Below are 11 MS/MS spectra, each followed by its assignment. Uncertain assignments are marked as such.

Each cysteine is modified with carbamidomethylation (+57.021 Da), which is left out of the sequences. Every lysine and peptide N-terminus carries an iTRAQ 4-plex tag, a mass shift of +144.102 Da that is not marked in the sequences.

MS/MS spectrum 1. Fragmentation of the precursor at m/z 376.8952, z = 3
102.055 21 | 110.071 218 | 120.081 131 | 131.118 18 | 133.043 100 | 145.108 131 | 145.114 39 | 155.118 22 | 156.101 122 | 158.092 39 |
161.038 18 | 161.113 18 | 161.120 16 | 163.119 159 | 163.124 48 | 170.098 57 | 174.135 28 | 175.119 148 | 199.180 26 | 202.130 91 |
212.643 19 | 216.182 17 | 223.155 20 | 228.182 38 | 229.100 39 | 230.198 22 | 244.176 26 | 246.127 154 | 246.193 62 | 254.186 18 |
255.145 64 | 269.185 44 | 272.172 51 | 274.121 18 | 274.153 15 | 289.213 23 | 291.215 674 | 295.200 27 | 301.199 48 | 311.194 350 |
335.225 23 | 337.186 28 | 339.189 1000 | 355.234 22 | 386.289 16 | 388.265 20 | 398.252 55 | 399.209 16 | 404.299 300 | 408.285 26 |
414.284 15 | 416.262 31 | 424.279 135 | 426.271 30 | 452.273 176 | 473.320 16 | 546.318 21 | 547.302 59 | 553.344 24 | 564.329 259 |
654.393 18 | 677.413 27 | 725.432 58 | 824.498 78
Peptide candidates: {"GHIICLK": "80%"}
Measured neutral mass: 1127.664 Da
Fragment assignments: 110.071 [H immonium], 133.043 [C(cam) immonium], 145.108 [cleaved tag], 170.098 [b2²⁺], 174.135 [a1], 202.130 [b1], 246.127 [internal-IC-CO], 274.121 [internal-IC], 274.153 [y3-NH3²⁺], 291.215 [y1], 311.194 [a2], 339.189 [b2], 386.289 [y2-H2O], 404.299 [y2], 424.279 [a3], 452.273 [b3], 546.318 [y3-H2O], 547.302 [y3-NH3], 564.329 [y3], 677.413 [y4]

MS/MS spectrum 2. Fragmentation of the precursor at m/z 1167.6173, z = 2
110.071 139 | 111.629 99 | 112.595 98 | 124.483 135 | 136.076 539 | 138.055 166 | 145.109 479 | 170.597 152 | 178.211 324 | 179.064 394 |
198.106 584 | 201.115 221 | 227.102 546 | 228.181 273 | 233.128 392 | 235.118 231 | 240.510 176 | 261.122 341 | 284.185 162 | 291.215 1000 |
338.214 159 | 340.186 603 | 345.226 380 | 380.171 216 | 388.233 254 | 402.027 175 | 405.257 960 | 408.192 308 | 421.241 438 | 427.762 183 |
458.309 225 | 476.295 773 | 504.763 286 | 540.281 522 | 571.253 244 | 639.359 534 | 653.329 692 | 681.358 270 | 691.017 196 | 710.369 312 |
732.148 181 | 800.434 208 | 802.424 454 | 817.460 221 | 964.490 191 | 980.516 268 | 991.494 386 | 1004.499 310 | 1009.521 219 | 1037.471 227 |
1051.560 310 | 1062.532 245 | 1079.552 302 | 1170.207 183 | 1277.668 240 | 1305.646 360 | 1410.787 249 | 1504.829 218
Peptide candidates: none found
Measured neutral mass: 2333.220 Da

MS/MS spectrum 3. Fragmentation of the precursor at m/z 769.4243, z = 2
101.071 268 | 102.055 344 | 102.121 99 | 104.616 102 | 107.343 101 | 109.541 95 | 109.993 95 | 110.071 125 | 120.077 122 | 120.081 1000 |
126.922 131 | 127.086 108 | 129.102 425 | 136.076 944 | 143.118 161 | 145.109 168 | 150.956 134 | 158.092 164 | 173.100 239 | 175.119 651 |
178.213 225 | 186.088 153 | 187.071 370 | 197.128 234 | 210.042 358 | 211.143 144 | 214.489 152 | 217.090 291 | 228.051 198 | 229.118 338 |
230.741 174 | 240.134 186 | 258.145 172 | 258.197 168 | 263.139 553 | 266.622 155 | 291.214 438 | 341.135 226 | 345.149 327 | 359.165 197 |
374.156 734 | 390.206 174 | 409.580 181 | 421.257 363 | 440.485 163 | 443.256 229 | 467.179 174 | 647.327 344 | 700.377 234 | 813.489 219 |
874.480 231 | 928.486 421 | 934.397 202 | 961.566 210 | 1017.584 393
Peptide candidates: no peptide assigned
Measured neutral mass: 1536.834 Da

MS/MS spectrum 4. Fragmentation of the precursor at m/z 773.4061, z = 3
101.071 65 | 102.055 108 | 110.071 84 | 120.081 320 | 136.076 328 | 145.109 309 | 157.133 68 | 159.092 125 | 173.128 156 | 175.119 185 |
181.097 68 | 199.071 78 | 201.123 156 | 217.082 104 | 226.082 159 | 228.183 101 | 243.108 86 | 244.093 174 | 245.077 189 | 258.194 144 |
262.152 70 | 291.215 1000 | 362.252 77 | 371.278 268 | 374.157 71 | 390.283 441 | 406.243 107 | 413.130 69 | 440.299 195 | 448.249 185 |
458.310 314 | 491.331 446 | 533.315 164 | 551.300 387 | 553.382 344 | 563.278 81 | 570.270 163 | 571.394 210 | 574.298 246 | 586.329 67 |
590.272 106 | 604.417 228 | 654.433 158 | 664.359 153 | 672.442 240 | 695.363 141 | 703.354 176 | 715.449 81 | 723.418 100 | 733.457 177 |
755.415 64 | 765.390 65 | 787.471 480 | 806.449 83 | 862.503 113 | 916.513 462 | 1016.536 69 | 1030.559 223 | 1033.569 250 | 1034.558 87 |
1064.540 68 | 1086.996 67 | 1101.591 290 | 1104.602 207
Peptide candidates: no confident match
Measured neutral mass: 2317.196 Da

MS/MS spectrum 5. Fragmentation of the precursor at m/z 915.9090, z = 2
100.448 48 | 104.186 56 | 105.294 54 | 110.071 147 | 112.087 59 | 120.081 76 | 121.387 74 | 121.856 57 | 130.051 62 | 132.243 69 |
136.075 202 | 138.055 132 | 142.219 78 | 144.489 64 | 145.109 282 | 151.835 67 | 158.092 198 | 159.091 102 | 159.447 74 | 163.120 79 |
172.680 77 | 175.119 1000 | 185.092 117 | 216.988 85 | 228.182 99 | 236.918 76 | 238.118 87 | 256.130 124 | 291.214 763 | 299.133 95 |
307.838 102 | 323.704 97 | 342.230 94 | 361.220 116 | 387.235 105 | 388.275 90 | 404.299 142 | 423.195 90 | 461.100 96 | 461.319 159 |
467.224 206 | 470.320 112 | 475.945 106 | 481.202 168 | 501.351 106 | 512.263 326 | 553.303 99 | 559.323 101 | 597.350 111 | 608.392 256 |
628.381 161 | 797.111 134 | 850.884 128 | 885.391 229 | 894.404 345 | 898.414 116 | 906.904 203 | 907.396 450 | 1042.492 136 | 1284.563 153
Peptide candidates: unidentified
Measured neutral mass: 1829.803 Da

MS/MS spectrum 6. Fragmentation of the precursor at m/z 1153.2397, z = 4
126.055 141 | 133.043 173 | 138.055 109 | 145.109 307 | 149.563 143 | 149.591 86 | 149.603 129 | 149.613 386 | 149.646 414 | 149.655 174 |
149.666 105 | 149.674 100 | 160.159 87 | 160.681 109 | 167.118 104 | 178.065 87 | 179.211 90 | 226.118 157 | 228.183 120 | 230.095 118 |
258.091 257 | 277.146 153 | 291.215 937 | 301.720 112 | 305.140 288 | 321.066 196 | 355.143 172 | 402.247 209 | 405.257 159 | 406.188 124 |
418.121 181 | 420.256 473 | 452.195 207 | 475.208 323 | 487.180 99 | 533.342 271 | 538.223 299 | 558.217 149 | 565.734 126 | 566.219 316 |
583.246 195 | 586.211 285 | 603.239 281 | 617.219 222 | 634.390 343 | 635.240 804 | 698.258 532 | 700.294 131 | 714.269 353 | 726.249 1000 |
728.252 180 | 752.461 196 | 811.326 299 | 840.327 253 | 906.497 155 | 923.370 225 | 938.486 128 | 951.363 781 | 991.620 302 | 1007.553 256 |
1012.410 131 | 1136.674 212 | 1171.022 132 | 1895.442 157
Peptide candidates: {"CTCCPQPPPCCAQPTCCSSENKTESDSDTSGQTLEK": "90%"}
Monoisotopic mass: 4608.9265 Da | From protein: Sperm mitochondrial-associated cysteine-rich protein (Smcp, P15265) | Measured neutral mass: 4608.930 Da
Fragment assignments: 133.043 [C(cam) immonium], 145.109 [cleaved tag], 277.146 [a1], 291.215 [y1], 305.140 [b1], 355.143 [internal-PPC], 402.247 [y2-H2O], 406.188 [b2], 418.121 [internal-CCP], 420.256 [y2], 452.195 [internal-PPPC], 533.342 [y3], 538.223 [a3], 566.219 [b3], 586.211 [internal-PPCCA], 617.219 [internal-PCCAQ], 634.390 [y4], 698.258 [a4], 714.269 [internal-PPCCAQ], 726.249 [b4], 906.497 [y7], 923.370 [a6], 951.363 [b6], 1007.553 [y8]

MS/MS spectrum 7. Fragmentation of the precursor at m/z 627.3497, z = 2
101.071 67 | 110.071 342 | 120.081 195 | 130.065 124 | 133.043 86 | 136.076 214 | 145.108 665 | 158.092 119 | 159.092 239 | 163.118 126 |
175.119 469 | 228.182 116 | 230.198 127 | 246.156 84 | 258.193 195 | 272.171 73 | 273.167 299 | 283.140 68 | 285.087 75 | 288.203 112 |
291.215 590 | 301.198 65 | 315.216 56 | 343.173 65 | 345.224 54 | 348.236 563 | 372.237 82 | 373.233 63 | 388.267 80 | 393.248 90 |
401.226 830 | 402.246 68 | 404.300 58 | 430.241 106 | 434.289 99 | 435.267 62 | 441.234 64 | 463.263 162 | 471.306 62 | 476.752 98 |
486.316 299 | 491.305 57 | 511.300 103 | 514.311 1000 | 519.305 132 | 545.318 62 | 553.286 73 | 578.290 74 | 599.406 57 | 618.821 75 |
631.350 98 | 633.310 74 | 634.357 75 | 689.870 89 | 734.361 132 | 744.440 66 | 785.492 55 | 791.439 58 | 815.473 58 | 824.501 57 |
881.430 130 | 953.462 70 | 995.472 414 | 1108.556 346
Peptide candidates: unknown
Measured neutral mass: 1252.685 Da

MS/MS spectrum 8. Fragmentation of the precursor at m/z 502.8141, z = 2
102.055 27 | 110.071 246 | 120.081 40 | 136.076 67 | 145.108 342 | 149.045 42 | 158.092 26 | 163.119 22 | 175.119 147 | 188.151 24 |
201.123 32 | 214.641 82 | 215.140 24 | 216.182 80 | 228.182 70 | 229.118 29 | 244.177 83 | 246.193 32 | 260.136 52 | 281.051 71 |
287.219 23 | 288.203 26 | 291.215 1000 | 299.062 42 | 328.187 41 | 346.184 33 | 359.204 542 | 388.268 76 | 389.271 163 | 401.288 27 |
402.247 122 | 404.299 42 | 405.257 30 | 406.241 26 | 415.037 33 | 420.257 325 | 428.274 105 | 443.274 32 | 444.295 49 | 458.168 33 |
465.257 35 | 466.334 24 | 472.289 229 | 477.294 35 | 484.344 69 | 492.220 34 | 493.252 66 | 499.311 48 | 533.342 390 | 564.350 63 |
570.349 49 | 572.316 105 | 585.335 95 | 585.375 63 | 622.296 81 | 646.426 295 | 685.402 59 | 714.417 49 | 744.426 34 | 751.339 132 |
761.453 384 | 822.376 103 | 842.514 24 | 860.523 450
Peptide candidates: unidentified
Measured neutral mass: 1003.614 Da

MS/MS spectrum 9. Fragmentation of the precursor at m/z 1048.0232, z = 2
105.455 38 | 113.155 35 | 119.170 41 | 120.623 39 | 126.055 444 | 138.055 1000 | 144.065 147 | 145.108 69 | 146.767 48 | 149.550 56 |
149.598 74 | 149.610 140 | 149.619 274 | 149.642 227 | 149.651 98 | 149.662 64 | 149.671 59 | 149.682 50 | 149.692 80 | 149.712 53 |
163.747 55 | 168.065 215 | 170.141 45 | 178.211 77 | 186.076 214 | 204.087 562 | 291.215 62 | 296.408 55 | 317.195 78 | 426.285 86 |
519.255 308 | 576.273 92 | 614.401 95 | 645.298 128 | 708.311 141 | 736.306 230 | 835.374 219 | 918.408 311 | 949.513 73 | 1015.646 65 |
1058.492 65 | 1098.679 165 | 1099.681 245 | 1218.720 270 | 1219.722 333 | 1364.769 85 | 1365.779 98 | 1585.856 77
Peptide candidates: no confident match
Measured neutral mass: 2094.032 Da

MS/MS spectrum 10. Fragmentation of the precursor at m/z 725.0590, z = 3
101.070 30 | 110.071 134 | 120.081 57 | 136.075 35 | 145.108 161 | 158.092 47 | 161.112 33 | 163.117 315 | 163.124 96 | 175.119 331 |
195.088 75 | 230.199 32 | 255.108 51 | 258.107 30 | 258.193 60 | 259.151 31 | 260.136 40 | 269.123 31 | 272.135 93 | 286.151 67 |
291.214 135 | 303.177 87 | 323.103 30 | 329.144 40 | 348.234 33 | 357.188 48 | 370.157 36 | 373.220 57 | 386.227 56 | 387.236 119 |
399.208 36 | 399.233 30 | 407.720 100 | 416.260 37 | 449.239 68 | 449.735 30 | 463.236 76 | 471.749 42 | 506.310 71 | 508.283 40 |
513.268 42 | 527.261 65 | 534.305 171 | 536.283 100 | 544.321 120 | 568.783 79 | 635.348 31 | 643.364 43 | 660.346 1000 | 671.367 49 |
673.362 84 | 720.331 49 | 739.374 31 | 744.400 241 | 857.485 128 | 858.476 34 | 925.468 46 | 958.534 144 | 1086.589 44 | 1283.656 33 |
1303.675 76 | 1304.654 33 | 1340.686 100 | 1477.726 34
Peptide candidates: none found
Measured neutral mass: 2172.155 Da

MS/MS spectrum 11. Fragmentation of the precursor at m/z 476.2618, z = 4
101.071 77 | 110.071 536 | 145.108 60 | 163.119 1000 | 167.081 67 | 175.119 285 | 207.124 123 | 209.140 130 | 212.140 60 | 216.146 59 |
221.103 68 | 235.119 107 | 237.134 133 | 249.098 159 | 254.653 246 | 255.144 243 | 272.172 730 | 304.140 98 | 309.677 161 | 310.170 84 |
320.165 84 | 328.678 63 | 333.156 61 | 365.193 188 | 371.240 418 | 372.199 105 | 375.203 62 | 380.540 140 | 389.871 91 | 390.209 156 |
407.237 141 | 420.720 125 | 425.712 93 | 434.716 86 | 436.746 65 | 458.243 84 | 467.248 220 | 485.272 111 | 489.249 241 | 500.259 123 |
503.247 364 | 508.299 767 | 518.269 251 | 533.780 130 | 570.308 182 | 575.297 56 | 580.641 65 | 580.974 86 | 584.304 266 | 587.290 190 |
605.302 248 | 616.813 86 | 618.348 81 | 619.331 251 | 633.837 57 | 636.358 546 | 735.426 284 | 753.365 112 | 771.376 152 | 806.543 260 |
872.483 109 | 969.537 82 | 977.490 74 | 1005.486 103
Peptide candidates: no reliable match
Measured neutral mass: 1901.018 Da

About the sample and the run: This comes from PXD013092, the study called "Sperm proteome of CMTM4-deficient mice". Sample from Mus musculus. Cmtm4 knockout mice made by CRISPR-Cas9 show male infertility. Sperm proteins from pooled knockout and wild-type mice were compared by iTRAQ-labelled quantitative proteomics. Sample conditions: material: sperm; itraq mix: Cmtm4 knockout and wild type. The proteins underwent trypsin digestion. Which instrument? Q Exactive.